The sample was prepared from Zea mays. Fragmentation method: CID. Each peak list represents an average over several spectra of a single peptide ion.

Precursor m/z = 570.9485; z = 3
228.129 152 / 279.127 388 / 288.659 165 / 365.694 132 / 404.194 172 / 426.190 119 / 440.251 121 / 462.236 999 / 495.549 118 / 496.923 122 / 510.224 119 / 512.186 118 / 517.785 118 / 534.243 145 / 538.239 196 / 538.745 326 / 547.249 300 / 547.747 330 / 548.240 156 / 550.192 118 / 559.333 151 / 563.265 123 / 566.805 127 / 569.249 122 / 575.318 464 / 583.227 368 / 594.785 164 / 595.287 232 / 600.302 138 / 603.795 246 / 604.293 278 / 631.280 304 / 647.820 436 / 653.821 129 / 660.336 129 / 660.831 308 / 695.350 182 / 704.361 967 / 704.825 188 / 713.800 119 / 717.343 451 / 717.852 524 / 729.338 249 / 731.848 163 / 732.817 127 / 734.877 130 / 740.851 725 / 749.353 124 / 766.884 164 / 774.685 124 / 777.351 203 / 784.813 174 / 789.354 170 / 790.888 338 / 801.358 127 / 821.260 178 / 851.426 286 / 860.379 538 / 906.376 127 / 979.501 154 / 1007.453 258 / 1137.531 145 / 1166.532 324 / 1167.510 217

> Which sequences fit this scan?
MVWKDEAFEIWTR
Confidence: confident, 99%

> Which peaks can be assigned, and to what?
  462.236 y3
  575.318 y4
  704.361 y5
  851.426 y6
  1166.532 y9
  647.820 y10++
  740.851 y11++
  789.354 b6
  860.379 b7
  1007.453 b8
  731.848 y11-H2O++

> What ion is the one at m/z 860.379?
The m/z 860.379 peak is b7, meaning the first 7 residues (MVWKDEA), charge 1+.

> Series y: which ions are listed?
y3, y4, y5, y6, y9, y10 and y11.

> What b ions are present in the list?
b6, b7 and b8.